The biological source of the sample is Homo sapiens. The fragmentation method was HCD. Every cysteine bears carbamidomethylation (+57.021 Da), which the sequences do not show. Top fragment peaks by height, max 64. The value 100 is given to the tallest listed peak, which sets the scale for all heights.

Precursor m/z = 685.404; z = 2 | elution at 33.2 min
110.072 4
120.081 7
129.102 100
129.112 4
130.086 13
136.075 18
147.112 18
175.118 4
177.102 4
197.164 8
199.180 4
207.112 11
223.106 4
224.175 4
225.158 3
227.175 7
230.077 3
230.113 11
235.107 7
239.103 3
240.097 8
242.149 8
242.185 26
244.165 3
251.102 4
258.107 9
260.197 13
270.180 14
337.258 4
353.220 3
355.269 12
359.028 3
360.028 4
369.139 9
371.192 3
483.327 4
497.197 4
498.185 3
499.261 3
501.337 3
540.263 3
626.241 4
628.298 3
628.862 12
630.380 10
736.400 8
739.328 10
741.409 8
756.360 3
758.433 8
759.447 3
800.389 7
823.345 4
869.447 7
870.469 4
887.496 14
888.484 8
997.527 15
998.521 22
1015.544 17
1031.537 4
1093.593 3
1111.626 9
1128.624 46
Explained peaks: 129.102 y1-18, 1128.624 y9, 242.185 b2, 998.521 y8-17, 147.112 y1, 1015.544 y8, 997.527 b8, 260.197 y2, 130.086 y1-17, 355.269 b3, 628.862 y10^2+, 230.113 int. QE-28, 630.380 y5, 258.107 int. QE, 758.433 y6, 741.409 y6-17, 242.149 int. LQ, 240.097 int. QE-18, 227.175 int. LL, 199.180 int. LL-28, 224.175 b2-18, 337.258 b3-18, 483.327 b4, 1093.593 b9-17, 225.158 b2-17, 501.337 y4, 371.192 int. LQE
Best hit: LKLQEQEQLLK - high
PTMs: none
Calculated monoisotopic mass: 1368.7977 Da
Bond coverage: 10 of 10
From protein: Guanylate-binding protein 1 (GBP1, P32455)
Protein positions: 552-562
Taxon: Homo sapiens